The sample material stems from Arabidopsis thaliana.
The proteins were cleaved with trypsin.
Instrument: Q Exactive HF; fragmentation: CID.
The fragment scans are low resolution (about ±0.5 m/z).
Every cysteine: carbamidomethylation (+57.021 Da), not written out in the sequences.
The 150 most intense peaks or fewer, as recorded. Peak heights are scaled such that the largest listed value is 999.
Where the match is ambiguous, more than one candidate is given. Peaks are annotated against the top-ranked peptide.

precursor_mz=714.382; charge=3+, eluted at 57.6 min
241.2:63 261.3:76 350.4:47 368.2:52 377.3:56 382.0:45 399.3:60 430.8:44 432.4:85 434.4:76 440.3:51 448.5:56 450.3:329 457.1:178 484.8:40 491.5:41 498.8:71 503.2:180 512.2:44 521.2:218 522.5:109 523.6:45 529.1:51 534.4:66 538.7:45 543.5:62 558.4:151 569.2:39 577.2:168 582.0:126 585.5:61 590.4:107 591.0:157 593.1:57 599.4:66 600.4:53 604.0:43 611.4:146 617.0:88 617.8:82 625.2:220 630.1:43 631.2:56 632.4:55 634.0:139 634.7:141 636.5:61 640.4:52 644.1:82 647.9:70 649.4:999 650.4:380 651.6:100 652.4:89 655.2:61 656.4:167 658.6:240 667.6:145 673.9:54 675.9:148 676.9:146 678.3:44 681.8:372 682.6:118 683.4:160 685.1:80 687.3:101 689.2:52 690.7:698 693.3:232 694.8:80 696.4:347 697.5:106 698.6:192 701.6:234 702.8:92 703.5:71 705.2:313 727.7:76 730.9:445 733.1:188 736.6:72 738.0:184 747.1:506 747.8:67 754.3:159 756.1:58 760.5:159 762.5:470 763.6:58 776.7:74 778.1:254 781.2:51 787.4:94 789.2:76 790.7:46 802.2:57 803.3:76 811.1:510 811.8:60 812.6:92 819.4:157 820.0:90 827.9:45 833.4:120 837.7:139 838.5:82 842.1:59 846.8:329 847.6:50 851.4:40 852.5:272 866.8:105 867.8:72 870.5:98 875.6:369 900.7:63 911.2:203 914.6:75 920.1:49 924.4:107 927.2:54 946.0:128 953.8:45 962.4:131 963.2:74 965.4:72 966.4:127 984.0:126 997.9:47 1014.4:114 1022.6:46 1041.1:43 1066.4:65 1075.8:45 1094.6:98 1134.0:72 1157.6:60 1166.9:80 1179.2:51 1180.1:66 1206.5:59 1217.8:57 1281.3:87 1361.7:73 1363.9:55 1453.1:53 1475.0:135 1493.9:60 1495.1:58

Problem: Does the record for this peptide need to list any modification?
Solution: Yes, it is modified: oxidation on M17.

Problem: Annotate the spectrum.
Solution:
y3 450.3
y4 521.2
y5 649.4
y6 762.5
y7 875.6
y8 962.4
y9 1075.8
y11^2 673.9
y12^2 730.9
y13^2 787.4
y16^3 644.1
y17^2 1022.6
b4 440.3
b5 569.2
b10^2 590.4
b11^2 634.0
b12^2 690.7
b13^2 747.1
b14^2 811.1
b15^2 846.8
b17^2 984.0
b13-18^2 738.0
b15-18^2 837.7
y5 isotope 650.4
y6 isotope 763.6
y8 isotope 963.2

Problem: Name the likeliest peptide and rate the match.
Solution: PDNLEILRDLSLLQAQM(+15.99)R, 99%

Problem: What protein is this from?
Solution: N-terminal acetyltransferase A complex auxiliary subunit NAA15 (NAA15, Q8VZM1), residues 108 to 125 (not unique: other genes encoding it, 2).

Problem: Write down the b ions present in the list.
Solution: b4, b5, b10, b11, b12, b13, b14, b15 and b17.

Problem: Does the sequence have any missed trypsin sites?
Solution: Missed sites: 1, after R8.

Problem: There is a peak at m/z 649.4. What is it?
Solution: The peak at m/z 649.4 is assigned to y5, which represents the last 5 residues (QAQMR), charge 1+.